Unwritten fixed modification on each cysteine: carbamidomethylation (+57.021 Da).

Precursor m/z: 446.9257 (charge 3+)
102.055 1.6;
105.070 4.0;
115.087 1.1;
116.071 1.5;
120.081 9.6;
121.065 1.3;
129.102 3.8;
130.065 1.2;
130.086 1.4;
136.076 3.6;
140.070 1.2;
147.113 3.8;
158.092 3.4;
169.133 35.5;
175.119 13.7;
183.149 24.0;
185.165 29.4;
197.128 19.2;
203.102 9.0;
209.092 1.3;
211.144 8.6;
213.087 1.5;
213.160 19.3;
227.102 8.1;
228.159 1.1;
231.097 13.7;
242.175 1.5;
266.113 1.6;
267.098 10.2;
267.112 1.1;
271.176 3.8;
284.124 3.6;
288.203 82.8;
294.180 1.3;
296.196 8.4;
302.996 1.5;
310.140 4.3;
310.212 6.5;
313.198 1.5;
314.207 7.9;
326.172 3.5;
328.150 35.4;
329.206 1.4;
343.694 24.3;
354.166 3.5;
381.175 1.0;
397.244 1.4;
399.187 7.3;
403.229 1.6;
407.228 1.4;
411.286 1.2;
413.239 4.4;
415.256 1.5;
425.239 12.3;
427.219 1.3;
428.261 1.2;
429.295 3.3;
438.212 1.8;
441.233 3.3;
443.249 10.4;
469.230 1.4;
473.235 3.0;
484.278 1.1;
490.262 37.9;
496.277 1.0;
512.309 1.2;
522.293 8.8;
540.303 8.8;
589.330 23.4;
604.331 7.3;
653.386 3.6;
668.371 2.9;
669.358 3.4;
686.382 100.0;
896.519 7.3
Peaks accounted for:
- y1, 175.12
- y2, 288.20
- y3, 403.23
- y4, 490.26
- y5, 589.33
- y6, 686.38
- y6^2+, 343.69
- y8, 896.52
- b2, 213.16
- b3, 314.21
- b4, 443.25
- b5, 540.30
- b6, 653.39
- y1-NH3, 158.09
- y2-NH3, 271.18
- y4-NH3, 473.24
- y6-H2O, 668.37
- y6-NH3, 669.36
- b3-H2O, 296.20
- b4-H2O, 425.24
- b5-H2O, 522.29
- a2, 185.17
- a4, 415.26
- a5, 512.31
- internal-PV-CO, 169.13
- internal-PI-CO, 183.15
- internal-PV, 197.13
- internal-TE-CO, 203.10
- internal-EP-H2O, 209.09
- internal-PI, 211.14
- internal-TE-H2O, 213.09
- internal-EP, 227.10
- internal-TE, 231.10
- internal-TEP-H2O, 310.14
- internal-IPV, 310.21
- internal-TEP, 328.15
- internal-IPVS, 397.24
- internal-PVSD, 399.19
- internal-ITEP, 441.23
- E immonium, 102.06
Candidate: VITEPIPVSDLR
Confidence: 0.99
Modified residues: none; Molecular formula: C60H103N15O19; Mass error: -0.1 ppm; Matched intensity: 87%; Protein match: Receptor-type tyrosine-protein phosphatase eta (PTPRJ, Q12913); Taxon: Homo sapiens

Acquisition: The sample under study is from Homo sapiens. Sample conditions: extract: depleted plasma, basic reversed-phase peptide fraction; fraction: 7. enzyme=trypsin. Fragmented using HCD.